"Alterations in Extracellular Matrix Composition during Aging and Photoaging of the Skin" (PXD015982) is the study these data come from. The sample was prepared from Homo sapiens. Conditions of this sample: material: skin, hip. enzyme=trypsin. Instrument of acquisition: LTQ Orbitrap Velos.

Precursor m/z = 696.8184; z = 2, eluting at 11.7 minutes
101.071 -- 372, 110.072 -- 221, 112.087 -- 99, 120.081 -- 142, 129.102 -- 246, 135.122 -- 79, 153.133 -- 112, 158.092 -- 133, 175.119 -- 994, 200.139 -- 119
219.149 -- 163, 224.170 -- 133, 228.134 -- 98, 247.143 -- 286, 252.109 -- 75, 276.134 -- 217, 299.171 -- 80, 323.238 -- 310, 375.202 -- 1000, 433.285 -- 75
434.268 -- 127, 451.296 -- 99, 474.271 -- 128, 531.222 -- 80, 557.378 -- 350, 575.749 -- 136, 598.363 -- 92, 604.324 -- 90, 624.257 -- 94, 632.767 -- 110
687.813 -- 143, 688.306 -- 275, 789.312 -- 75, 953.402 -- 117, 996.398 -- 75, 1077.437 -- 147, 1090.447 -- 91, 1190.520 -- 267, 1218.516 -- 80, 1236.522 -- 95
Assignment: KNHEEEMNALR with a sodium ion in place of a proton (+21.982 Da); the site is not settled (confidence 0.90)
Neutral mass: 1391.622 Da
Matched peaks: 175.119 y1, 604.324 y5, 575.749 y9^2, 632.767 y10^2, 531.222 b4, 789.312 b6, 1218.516 b10, 158.092 y1-NH3, 996.398 y8-NH3, 624.257 y10-NH3^2, 1190.520 a10, 687.813 prec-H2O^2, 688.306 prec-NH3^2, 299.171 internal-NAL, 110.072 imm. H, 112.087 imm. R-NH3